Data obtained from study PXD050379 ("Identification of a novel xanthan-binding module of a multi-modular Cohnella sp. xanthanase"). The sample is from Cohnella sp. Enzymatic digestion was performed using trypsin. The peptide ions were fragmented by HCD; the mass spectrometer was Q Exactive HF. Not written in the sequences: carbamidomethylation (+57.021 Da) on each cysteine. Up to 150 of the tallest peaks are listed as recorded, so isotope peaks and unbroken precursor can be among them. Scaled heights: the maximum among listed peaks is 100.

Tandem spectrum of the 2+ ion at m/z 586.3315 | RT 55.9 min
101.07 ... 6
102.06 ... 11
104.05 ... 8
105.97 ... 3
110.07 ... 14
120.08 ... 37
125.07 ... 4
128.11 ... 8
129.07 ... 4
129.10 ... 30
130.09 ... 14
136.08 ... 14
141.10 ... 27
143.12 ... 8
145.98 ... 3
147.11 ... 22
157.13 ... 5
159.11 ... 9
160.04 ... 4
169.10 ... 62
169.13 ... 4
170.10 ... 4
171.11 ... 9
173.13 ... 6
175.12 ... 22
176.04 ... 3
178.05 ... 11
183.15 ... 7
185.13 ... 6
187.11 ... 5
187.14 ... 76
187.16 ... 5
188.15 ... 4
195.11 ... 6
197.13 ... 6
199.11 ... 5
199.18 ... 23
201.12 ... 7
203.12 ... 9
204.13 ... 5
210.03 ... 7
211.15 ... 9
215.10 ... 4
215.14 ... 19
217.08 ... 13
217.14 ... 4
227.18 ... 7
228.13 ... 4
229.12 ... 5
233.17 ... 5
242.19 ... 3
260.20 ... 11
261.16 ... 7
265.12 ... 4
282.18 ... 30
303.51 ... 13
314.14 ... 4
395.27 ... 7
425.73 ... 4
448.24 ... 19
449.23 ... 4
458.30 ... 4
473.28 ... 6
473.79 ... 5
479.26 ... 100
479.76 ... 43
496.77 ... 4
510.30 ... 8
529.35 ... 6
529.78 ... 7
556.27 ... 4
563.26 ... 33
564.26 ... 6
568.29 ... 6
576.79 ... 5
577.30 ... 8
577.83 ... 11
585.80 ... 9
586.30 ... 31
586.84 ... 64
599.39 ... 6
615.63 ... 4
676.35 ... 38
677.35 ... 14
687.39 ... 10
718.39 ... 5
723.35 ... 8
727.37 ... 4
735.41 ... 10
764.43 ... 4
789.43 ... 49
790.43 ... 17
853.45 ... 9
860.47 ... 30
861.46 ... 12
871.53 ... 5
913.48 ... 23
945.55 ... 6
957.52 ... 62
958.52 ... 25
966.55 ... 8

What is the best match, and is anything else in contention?
TIPALLDICR (99%)

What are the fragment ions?
y1 175.12
y3 448.24
y4 563.26
y5 676.35
y6 789.43
y7 860.47
y8 957.52
y8^2 479.26
b2 215.14
b2-18 197.13
a2 187.14
int IPA 282.18
int IPAL 395.27
int PALLD 510.30
a2 M+1 188.15
y8^2 M+1 479.76
y4 M+1 564.26
y5 M+1 677.35
y6 M+1 790.43
y7 M+1 861.46
y8 M+1 958.52

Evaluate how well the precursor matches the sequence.
Calculated m/z: 586.3288; error: +4.6 ppm.

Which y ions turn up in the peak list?
y1, y3, y4, y5, y6, y7 and y8.

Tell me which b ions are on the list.
b2.

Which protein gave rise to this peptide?
6-phospho-beta-glucosidase (KB449_34555, A0ABT6TTD1, Cohnella hashimotonis), residues 125 to 134.